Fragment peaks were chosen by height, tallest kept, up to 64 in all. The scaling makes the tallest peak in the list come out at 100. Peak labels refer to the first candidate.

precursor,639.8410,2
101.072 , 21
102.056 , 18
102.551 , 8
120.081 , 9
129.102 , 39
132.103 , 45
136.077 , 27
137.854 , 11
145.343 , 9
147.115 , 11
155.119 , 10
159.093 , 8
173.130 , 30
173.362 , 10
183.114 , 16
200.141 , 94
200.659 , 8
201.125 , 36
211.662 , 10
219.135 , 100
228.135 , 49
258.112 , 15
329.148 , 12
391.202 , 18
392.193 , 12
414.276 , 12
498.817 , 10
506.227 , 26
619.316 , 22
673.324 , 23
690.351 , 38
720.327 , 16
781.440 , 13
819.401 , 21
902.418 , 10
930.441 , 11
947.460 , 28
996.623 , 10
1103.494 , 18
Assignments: 101.072 [imm(Q)], 102.056 [imm(E)], 132.103 [y1], 136.077 [imm(Y)], 200.141 [a2], 201.125 [y2-H2O], 219.135 [y2], 228.135 [b2], 258.112 [internal-EQ], 329.148 [internal-AEQ], 391.202 [b3], 506.227 [b4], 619.316 [b5], 673.324 [b6-NH3], 690.351 [b6], 819.401 [b7], 930.441 [b8-NH3], 947.460 [b8]
Best match: NLYDLAEQLSI [probable, 90%]
Mods: none; Elemental formula: C57H91N13O20; Theoretical neutral mass: 1277.6503 Da; Precursor error: +13.4 ppm; Cleavages seen: 9 of 10; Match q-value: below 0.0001; Species: Acididesulfobacillus acetoxydans

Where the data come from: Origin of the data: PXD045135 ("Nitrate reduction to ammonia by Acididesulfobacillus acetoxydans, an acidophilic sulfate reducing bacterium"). The analysed material came from Acididesulfobacillus acetoxydans. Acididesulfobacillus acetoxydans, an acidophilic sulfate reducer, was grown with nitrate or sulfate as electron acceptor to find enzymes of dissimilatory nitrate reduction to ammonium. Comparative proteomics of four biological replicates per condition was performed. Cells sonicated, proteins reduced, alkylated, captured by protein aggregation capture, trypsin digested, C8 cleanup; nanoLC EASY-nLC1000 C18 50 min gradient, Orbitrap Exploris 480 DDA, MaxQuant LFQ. The digest was prepared with trypsin. Acquired on Orbitrap Exploris 480 with HCD.